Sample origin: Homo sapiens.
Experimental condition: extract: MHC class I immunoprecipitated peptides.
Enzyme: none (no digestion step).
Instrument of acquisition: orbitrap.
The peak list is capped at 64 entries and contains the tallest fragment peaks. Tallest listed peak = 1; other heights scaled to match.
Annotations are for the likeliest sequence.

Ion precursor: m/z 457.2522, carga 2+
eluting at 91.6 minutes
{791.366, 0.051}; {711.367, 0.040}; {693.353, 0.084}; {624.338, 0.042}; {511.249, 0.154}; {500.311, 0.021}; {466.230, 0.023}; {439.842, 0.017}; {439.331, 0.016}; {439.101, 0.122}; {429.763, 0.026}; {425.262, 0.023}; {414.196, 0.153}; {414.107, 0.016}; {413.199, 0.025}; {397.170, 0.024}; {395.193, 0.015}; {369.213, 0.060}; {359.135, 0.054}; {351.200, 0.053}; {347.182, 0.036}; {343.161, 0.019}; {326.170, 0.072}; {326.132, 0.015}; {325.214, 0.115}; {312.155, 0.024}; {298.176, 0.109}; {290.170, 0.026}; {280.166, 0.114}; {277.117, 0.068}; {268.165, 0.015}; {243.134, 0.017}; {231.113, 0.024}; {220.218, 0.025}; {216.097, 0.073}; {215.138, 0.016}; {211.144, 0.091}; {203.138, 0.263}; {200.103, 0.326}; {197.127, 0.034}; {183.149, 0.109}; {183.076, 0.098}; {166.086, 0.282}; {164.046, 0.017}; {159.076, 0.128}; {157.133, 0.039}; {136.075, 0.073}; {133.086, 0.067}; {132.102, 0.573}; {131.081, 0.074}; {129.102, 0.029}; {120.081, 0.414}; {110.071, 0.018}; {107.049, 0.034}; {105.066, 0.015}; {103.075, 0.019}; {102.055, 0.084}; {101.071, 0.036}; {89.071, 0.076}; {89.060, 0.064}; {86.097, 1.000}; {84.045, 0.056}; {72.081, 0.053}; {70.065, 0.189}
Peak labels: 132.102 [y1] | 203.138 [y2] | 290.170 [y3] | 500.311 [y5] | 200.103 [b2] | 414.196 [b4] | 511.249 [b5] | 624.338 [b6] | 711.367 [b7] | 183.076 [b2-NH3] | 397.170 [b4-NH3] | 693.353 [b7-H2O] | 131.081 [SA-CO internal] | 159.076 [SA internal] | 183.149 [PL-CO internal] | 211.144 [PL internal] | 280.166 [PLS-H2O internal] | 298.176 [PLS internal] | 312.155 [VDP internal] | 326.170 [DPL internal] | 343.161 [QVD internal] | 369.213 [PLSA internal] | 413.199 [DPLS internal] | 70.065 [P immonium] | 72.081 [V immonium] | 84.045 [Q-NH3 immonium] | 86.097 [L/I immonium] | 101.071 [Q immonium]
Top candidate: AQVDPLSAL
Confidence in the match: 99%
Formula: C40H68N10O14
Calculated mass: 912.4916 Da
Share of listed intensity explained: 66%
From protein: Muskelin (MKLN1, Q9UL63)
Protein positions: 648-656
Species: Homo sapiens